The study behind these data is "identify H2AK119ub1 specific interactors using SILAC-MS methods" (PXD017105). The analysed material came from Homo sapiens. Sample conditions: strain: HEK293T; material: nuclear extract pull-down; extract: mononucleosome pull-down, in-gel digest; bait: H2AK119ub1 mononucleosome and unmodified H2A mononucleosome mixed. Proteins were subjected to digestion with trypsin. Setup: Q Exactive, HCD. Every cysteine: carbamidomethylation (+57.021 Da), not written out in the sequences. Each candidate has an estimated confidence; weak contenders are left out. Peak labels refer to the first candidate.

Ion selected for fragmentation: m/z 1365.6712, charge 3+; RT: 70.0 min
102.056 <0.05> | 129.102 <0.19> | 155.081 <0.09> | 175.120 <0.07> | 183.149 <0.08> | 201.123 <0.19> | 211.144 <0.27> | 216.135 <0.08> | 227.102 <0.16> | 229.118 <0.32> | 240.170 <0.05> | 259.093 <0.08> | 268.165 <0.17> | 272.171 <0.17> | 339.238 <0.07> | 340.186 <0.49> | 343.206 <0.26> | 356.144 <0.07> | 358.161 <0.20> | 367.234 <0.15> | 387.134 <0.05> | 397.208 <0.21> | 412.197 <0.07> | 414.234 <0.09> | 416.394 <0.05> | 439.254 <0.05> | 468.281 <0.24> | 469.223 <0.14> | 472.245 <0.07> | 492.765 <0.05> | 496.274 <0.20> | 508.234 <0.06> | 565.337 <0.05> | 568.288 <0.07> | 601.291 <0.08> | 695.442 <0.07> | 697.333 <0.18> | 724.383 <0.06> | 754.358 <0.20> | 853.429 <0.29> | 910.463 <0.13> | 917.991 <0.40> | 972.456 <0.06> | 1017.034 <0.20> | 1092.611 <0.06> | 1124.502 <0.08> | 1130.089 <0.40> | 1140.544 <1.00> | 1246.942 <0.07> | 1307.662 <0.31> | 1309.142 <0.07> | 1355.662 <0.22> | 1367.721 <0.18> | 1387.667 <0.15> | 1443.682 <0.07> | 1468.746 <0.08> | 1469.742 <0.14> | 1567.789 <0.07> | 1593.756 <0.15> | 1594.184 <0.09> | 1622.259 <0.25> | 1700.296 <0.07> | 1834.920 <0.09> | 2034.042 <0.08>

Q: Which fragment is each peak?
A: 175.120 is y1 +R, 272.171 is y2 +P, 343.206 is y3 +A, 472.245 is y4 +E, 601.291 is y5 +E, 972.456 is y8 +LEE, 1140.544 is y10 +PA, 1355.662 is y12 +SK, 1468.746 is y13 +L, 917.991 is y17 2+, 1017.034 is y19 2+ +PT, 1130.089 is y21 2+ +PE, 1307.662 is y24 2+ +PEE, 1387.667 is y25 2+ +C, 229.118 is b2 +VE, 358.161 is b3 +E, 568.288 is b5 +PL, 697.333 is b6 +E, 754.358 is b7 +G, 853.429 is b8 +V, 910.463 is b9 +G, 201.123 is a2, 155.081 is internal GP, 183.149 is internal PL-CO, 211.144 is internal PL, 216.135 is internal SK, 227.102 is internal EP, 259.093 is internal EE, 268.165 is internal PGL, 340.186 is internal EPL, 356.144 is internal EEP, 367.234 is internal PGLV, 387.134 is internal CPE, 397.208 is internal PLEG, 412.197 is internal PWQ, 469.223 is internal EEPL, 496.274 is internal PLEGV, 102.056 is immonium E

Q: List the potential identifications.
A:
#1 VEEPLEGVGPWQCPEEPEPTPGLVLSKPALEEEEAPR (confidence 99%)

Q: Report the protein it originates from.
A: FLYWCH-type zinc finger-containing protein 1 (FLYWCH1, Q4VC44), residues 212 to 248.